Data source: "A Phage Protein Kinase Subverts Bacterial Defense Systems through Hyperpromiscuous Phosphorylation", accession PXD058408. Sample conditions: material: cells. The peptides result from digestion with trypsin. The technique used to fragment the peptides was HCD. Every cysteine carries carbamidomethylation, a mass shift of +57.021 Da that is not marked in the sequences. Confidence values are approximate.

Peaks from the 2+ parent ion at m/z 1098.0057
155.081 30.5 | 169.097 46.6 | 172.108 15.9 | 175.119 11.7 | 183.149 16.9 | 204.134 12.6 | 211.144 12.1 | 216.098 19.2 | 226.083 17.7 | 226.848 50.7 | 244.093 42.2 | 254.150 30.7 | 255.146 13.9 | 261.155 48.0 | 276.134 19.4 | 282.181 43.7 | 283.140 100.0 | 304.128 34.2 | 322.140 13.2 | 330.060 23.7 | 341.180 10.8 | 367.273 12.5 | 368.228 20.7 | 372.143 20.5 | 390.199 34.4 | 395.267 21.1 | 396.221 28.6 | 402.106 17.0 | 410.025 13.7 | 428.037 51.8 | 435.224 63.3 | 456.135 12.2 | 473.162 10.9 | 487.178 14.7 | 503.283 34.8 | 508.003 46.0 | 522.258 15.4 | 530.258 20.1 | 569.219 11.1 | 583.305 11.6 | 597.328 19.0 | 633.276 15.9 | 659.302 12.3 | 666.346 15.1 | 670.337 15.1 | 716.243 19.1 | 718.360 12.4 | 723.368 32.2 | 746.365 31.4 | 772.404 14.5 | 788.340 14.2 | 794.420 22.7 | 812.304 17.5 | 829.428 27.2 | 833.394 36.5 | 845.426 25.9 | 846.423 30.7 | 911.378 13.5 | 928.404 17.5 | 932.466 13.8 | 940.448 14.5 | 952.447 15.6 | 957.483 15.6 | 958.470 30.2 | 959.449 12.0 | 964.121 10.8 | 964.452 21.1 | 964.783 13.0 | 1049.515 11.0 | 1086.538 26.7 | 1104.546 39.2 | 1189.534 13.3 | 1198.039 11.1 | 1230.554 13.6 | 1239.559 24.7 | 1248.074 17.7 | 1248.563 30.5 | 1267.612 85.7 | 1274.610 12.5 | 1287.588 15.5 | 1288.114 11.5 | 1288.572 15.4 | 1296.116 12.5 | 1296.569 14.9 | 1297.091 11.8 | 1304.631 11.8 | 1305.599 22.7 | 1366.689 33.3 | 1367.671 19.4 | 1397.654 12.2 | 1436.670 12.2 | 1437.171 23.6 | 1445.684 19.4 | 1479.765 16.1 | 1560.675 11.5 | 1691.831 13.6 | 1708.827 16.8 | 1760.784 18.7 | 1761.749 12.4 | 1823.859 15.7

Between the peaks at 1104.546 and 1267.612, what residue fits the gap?
Spacing 163.066 -> tyrosine (Y), residue mass 163.063.

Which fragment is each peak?
  1267.612 y11
  435.224 y4
  244.093 b2
  1104.546 y10
  1366.689 y12
  254.150 internal PGV
  829.428 y8
  1086.538 y10-H2O
  216.098 a2
  716.243 b7
  1760.784 b16
  226.083 b2-H2O
  928.404 b9
  812.304 b8-NH3
  1708.827 y16
  1479.765 y13
  1823.859 y17
  957.483 y9
  522.258 y5
  487.178 b4
  940.448 y9-NH3
  772.404 y7
  1691.831 y16-NH3
  911.378 b9-NH3
  1560.675 b14
  341.180 internal SPGV

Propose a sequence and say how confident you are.
NEQDGGDLVYFQGHISPGVY
Confidence: 0.99

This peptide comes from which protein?
Pyruvate dehydrogenase E1 component (aceE, P0AFG9), residues 130 to 149.

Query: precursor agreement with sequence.
theoretical_mz=1098.0056; error=+0.1 ppm.

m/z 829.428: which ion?
That's y8 at m/z 829.428, in other words the last 8 residues (GHISPGVY), charge 1+.